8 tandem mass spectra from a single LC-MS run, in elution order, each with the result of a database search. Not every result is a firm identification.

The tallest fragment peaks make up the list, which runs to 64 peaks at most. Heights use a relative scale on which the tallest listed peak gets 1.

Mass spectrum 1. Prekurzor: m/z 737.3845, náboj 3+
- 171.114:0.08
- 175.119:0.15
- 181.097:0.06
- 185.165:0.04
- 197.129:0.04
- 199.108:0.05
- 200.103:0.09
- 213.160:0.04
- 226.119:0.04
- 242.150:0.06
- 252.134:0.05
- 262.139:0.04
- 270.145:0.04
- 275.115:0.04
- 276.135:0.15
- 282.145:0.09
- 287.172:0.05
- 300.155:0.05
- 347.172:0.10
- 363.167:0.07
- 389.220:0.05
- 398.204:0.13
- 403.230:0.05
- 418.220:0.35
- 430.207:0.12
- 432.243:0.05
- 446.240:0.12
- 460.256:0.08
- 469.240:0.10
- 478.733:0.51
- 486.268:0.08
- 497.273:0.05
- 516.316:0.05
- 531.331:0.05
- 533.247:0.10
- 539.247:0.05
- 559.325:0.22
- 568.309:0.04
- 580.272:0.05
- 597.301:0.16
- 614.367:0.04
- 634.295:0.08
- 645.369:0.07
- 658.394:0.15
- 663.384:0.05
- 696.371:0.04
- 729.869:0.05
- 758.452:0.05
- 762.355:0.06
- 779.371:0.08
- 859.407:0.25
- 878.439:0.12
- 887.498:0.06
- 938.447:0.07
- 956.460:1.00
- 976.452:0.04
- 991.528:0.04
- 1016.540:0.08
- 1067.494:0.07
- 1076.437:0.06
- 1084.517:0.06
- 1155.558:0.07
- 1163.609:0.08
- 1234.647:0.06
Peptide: VAFQIVPTAQAQPPQTN[Deamidated]GWR (very strong)
Intensity explained: 75%
From protein: Peptidase M50 domain-containing protein (CHLRE_03g206929v5, A0A2K3DZR6)
Organism: Chlamydomonas reinhardtii
Measured neutral mass: 2209.132 Da
Order not fixed by the main ion series: V1-A2, F3-Q4, P7-Q10, G18-W19
Peak assignments: y1+ at 175.119, y3+ at 418.220, y4+ at 533.247, y5+ at 634.295, y6+ at 762.355, y7+ at 859.407, y7++ at 430.207, y8+ at 956.460, y8++ at 478.733, y9+ at 1084.517, y10+ at 1155.558, b2+ at 171.114, b4+ at 446.240, b5+ at 559.325, b6+ at 658.394, y8-H2O+ at 938.447, y9-NH3+ at 1067.494, a5+ at 531.331, int PT-H2O at 181.097, int IV-CO at 185.165, int VP at 197.129, int PT at 199.108, int AQ at 200.103, int IV at 213.160, int QP at 226.119, int QI at 242.150, int PTA-H2O at 252.134, int PTA at 270.145, int FQ at 276.135, int AFQ at 347.172, int FQI at 389.220, int PTAQ at 398.204, int AFQI at 460.256, int PTAQA at 469.240, int PPQTN[Deamidated] at 539.247, int PTAQAQ at 597.301

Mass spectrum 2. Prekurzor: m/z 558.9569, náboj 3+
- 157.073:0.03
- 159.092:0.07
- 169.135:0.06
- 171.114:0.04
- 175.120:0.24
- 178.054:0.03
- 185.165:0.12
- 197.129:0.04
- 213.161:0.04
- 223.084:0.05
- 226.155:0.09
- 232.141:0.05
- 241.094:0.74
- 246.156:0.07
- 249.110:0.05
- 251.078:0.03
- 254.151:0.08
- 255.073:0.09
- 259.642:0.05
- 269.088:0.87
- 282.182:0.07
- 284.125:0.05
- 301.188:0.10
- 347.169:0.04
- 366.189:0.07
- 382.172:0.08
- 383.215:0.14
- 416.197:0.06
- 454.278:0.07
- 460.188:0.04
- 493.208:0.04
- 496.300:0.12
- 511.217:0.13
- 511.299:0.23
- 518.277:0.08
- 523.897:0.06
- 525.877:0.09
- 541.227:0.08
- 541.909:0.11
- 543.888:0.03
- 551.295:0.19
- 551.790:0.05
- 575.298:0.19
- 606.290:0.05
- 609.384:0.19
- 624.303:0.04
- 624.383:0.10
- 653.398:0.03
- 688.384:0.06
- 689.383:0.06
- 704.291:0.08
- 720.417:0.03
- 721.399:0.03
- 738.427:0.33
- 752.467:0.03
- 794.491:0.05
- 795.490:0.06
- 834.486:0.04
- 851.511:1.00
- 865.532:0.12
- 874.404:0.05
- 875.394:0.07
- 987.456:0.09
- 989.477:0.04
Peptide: PADEQYLGLLGPVM[Oxidation]R (moderate); or PADEQYLGLLGP[Oxidation]VMR (very weak)
From protein: Ferroxidase-like protein (FOX1, Q8LL91)
Organism: Chlamydomonas reinhardtii
Measured neutral mass: 1673.849 Da
Peak assignments under the best match: y1+ at 175.120, y4+ at 518.277, y4++ at 259.642, y5+ at 575.298, y6+ at 688.384, b3+ at 284.125, b5+ at 541.227, b6+ at 704.291, b8+ at 874.404, y4-CH4SO+ at 454.278, y5-CH4SO+ at 511.299, y6-CH4SO+ at 624.383, y8-CH4SO+ at 794.491

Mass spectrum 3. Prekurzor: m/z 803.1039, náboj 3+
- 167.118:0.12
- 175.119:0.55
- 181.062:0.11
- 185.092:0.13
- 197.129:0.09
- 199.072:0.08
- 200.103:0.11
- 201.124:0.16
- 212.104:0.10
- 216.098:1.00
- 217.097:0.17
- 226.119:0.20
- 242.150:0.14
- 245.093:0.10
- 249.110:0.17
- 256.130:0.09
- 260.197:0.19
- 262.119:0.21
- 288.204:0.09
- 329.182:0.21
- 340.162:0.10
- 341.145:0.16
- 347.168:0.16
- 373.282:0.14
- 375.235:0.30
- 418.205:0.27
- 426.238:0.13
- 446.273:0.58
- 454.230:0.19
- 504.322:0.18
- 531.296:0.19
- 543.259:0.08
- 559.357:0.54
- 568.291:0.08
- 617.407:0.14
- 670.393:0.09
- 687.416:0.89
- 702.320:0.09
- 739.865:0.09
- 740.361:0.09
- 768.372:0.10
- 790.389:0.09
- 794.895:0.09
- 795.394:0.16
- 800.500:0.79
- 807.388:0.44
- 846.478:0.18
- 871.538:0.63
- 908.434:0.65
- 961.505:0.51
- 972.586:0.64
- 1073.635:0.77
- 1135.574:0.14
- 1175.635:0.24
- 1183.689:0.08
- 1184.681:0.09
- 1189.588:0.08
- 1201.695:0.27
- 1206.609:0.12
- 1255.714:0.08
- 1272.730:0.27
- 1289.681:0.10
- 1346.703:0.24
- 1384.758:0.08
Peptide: SQLKNPQDIE[Dehydrated]AQTTALQIASLR (weak); or SQLKNPQD[Dehydrated]IEAQTTALQIASLR (very weak)
Measured neutral mass: 2406.290 Da
Peak assignments under the best match: y1+ at 175.119, y2+ at 288.204, y3+ at 375.235, y4+ at 446.273, y5+ at 559.357, y6+ at 687.416, y7+ at 800.500, y8+ at 871.538, y9+ at 972.586, y10+ at 1073.635, y11+ at 1201.695, y12+ at 1272.730, b2+ at 216.098, b3+ at 329.182, b10+ at 1135.574, b10++ at 568.291, b11+ at 1206.609, y6-NH3+ at 670.393, y11-H2O+ at 1183.689, y12-NH3+ at 1255.714, b2-NH3+ at 199.072, b11-NH3+ at 1189.588, b15-H2O++ at 795.394, int AQ at 200.103, int SL at 201.124, int NP at 212.104, int PQ at 226.119, int QL at 242.150, int NPQ at 340.162, int PQD at 341.145, int PQDI at 454.230

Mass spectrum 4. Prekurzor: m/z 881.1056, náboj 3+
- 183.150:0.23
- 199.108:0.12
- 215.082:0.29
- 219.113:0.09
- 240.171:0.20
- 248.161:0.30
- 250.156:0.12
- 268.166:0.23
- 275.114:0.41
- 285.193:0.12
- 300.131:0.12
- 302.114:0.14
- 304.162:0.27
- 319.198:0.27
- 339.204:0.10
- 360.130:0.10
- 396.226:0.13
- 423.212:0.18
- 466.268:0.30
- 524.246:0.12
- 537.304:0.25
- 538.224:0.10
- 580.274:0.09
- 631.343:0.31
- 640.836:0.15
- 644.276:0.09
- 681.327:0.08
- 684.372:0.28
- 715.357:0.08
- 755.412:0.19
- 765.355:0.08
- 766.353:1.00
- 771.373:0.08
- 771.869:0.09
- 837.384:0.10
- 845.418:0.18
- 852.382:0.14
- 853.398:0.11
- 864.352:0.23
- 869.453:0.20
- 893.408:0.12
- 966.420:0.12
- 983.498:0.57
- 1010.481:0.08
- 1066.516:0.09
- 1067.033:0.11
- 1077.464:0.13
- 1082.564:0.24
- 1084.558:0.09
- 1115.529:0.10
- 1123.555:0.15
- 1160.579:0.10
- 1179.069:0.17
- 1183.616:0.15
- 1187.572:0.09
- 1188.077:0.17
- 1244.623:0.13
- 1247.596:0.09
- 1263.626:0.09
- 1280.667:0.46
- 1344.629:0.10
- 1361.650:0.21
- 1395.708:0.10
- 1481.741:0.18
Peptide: GPIQNLDDH[Carbamidomethyl]LSNPTVNNAFAFATK (weak); or GPIQNLDD[Carbamidomethyl]HLSNPTVNNAFAFATK (very weak); or GPIQNLD[Carbamidomethyl]DHLSNPTVNNAFAFATK (very weak)
Measured neutral mass: 2640.295 Da
Peak assignments under the best match: y2+ at 248.161, y3+ at 319.198, y4+ at 466.268, y5+ at 537.304, y6+ at 684.372, y7+ at 755.412, y8+ at 869.453, y9+ at 983.498, y10+ at 1082.564, y11+ at 1183.616, y12+ at 1280.667, y12++ at 640.836, y14+ at 1481.741, y19++ at 1066.516, y20++ at 1123.555, y21++ at 1187.572, b3+ at 268.166, b4+ at 396.226, b8+ at 853.398, b9++ at 524.246, b10+ at 1160.579, b11+ at 1247.596, b12+ at 1361.650, b12++ at 681.327, y12-NH3+ at 1263.626, y21-NH3++ at 1179.069, b3-H2O+ at 250.156, b12-NH3+ at 1344.629, b14-H2O++ at 771.373, b14-NH3++ at 771.869, a3+ at 240.171, int PT at 199.108, int AF at 219.113, int NNA at 300.131, int PIQ at 339.204, int LDDH[Carbamidomethyl] at 538.224, y21++ 13C at 1188.077

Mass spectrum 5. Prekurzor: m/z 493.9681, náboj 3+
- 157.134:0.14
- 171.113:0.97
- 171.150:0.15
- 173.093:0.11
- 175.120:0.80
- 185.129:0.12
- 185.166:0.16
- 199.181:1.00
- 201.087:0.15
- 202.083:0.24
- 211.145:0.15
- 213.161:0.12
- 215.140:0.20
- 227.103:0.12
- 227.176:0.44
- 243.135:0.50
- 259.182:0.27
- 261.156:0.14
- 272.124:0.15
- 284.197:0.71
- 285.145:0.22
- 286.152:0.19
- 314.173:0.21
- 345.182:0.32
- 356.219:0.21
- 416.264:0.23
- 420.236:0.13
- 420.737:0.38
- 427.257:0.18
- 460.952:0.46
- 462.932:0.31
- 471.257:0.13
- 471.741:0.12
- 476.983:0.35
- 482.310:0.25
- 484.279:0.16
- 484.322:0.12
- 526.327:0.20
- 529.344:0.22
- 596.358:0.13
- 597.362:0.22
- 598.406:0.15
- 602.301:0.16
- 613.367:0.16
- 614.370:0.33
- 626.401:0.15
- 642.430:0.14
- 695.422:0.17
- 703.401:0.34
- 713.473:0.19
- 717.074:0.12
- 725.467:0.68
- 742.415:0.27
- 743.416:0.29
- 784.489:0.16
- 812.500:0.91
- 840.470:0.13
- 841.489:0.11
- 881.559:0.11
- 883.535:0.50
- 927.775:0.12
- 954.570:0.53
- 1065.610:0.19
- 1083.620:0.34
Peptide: AVLLEAASKVVLE[Dehydrated]R (strong)
Intensity explained: 40%
From protein: NAD(P)-binding domain-containing protein (CHLRE_06g269050v5, A0A2K3DN68)
Organism: Chlamydomonas reinhardtii
Measured neutral mass: 1478.882 Da
Order not fixed by the main ion series: A1-V2, V10-L12
Peak assignments: y1+ at 175.120, y2+ at 286.152, y6+ at 725.467, y7+ at 812.500, y9+ at 954.570, y10+ at 1083.620, b2+ at 171.113, b3+ at 284.197, b5+ at 526.327, b6+ at 597.362, b9+ at 883.535, y10-H2O+ at 1065.610, int EAA at 272.124, int LEA at 314.173, int LLE at 356.219, int LLEA at 427.257

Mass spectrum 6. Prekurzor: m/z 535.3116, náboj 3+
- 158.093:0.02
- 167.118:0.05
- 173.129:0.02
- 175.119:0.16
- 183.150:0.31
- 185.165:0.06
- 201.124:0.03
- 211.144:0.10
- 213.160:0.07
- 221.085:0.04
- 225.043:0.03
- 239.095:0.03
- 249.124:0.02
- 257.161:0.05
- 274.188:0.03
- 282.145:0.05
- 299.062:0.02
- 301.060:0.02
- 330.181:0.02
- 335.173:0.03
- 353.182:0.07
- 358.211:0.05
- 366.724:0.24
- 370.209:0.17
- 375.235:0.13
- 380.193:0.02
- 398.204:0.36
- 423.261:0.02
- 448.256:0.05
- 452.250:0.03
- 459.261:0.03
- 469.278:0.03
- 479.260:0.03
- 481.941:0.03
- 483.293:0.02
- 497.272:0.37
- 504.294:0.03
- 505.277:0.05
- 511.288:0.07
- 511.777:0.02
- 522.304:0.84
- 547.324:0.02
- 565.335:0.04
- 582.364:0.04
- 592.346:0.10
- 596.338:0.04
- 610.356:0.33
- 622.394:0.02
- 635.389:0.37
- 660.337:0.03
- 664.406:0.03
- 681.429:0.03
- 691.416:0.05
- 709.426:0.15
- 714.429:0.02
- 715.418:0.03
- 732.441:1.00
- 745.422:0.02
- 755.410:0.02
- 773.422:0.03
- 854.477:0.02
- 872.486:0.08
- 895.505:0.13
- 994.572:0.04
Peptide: KSAE[Dehydrated]VLVYPIFTVR (weak); or KS[Dehydrated]AEVLVYPIFTVR (very weak)
From protein: Cytochrome b559 subunit beta (psbF, Q08363)
Organism: Chlamydomonas reinhardtii
Measured neutral mass: 1602.913 Da
Peak assignments under the best match: y1+ at 175.119, y2+ at 274.188, y3+ at 375.235, y4+ at 522.304, y5+ at 635.389, y6+ at 732.441, y6++ at 366.724, y7+ at 895.505, y7++ at 448.256, y8+ at 994.572, b4+ at 398.204, b5+ at 497.272, b6+ at 610.356, b7+ at 709.426, b8+ at 872.486, y1-NH3+ at 158.093, y2-NH3+ at 257.161, y3-NH3+ at 358.211, y4-H2O+ at 504.294, y4-NH3+ at 505.277, y6-H2O+ at 714.429, b4-H2O+ at 380.193, b5-H2O+ at 479.260, b6-H2O+ at 592.346, b7-H2O+ at 691.416, b8-H2O+ at 854.477, a4+ at 370.209, a5+ at 469.278, a6+ at 582.364, a7+ at 681.429, int TV-CO at 173.129, int PI-CO at 183.150, int VL-CO at 185.165, int TV at 201.124, int PI at 211.144, int VL at 213.160, int FT at 249.124, int AE[Dehydrated]V at 282.145, int E[Dehydrated]VLV at 423.261, int PIFT at 459.261

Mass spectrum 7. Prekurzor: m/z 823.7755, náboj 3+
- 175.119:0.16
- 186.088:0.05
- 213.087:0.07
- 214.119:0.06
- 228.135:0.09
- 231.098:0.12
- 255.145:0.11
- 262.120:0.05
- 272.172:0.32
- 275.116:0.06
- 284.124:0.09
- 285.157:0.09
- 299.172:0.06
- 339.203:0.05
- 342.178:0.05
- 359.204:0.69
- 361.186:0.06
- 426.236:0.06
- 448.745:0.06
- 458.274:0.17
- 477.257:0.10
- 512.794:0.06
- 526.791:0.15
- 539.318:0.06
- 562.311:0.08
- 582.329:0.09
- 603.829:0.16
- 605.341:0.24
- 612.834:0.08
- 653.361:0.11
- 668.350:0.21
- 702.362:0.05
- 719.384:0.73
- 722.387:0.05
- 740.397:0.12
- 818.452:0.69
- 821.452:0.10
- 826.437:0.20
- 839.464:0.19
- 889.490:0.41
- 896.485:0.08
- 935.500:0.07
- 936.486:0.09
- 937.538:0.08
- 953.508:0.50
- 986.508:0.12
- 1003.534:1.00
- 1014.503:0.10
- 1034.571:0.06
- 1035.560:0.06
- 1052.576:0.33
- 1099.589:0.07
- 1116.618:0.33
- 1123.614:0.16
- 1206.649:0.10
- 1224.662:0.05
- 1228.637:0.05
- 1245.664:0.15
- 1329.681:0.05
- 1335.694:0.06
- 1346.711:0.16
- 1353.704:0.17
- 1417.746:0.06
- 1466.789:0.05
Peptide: APLGSLNSVGGVATEINAVNFVSPR (strong); or PALGSLNSVGGVATEINAVNFVSPR (very weak)
Intensity explained: 85%
From protein: Photosystem II CP43 reaction center protein (psbC, P10898)
Organism: Chlamydomonas reinhardtii
Measured neutral mass: 2468.305 Da
Peptide ends: one end was not made by the enzyme
Order not fixed by the main ion series: A1-G4
Peak assignments under the best match: y1+ at 175.119, y2+ at 272.172, y3+ at 359.204, y4+ at 458.274, y5+ at 605.341, y6+ at 719.384, y7+ at 818.452, y8+ at 889.490, y9+ at 1003.534, y10+ at 1116.618, y11+ at 1245.664, y12+ at 1346.711, y13+ at 1417.746, b4+ at 339.203, b5+ at 426.236, b6+ at 539.318, b7+ at 653.361, b8+ at 740.397, b9+ at 839.464, b10+ at 896.485, b11+ at 953.508, b12+ at 1052.576, b13+ at 1123.614, b14+ at 1224.662, b15+ at 1353.704, b16+ at 1466.789, y2-NH3+ at 255.145, y3-NH3+ at 342.178, y6-NH3+ at 702.362, y9-NH3+ at 986.508, y10-NH3+ at 1099.589, y11-NH3+ at 1228.637, y12-NH3+ at 1329.681, b8-H2O+ at 722.387, b9-H2O+ at 821.452, b11-H2O+ at 935.500, b11-NH3+ at 936.486, b12-H2O+ at 1034.571, b14-H2O+ at 1206.649, b15-H2O+ at 1335.694, int NA at 186.088, int TE-H2O at 213.087, int VN at 214.119, int LN at 228.135, int TE at 231.098, int NF at 262.120, int NAV at 285.157, int INA at 299.172, int VNF at 361.186, int PLGSLN at 582.329

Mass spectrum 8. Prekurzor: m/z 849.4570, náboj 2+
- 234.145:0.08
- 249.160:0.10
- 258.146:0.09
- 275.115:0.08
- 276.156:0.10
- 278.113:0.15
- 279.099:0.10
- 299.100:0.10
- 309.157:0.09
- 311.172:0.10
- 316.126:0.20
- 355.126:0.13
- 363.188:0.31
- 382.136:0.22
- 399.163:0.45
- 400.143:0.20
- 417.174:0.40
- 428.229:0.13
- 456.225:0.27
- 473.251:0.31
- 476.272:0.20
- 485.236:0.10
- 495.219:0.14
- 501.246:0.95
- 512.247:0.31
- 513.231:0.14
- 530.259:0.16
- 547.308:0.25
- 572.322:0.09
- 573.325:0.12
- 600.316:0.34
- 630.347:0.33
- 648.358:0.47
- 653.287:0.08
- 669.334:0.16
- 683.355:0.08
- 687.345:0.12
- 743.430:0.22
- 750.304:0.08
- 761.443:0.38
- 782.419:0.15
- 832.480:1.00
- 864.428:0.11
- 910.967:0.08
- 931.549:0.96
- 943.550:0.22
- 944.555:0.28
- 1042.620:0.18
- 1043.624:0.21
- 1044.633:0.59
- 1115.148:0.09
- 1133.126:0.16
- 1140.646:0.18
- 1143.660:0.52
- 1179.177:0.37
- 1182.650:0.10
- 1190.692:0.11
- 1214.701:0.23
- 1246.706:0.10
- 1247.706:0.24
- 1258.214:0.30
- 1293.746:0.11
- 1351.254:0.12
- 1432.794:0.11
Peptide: VAMM[Oxidation]GFVSILGPELSK with an M+3 precursor (moderate); or VAM[Oxidation]MGFVSILGPELSK with an M+3 precursor (very weak)
From protein: Lhc-like protein Lhl1 (Lhl1, Q5W9T4)
Organism: Chlamydomonas reinhardtii
Measured neutral mass: 1696.899 Da (M+3 peak)
Peak assignments under the best match: y2+ at 234.145, y4+ at 476.272, y5+ at 573.325, y6+ at 630.347, y7+ at 743.430, y9+ at 943.550, y10+ at 1042.620, y12+ at 1246.706, y9+ 13C at 944.555, y10+ 13C at 1043.624, y10+ 13C2 at 1044.633, y12+ 13C at 1247.706

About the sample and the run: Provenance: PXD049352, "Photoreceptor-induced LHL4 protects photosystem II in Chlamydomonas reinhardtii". The biological source of the sample is Chlamydomonas reinhardtii. The study examines how the LHC-like protein LHL4, induced by UV-B and blue light photoreceptor signalling in Chlamydomonas reinhardtii, protects photosystem II under light stress. Crosslinking mass spectrometry was applied to LHL4-containing blue native gel bands from thylakoids to map its interaction with monomeric photosystem II core complexes. Digestion: trypsin. Spectra from Orbitrap Exploris 480.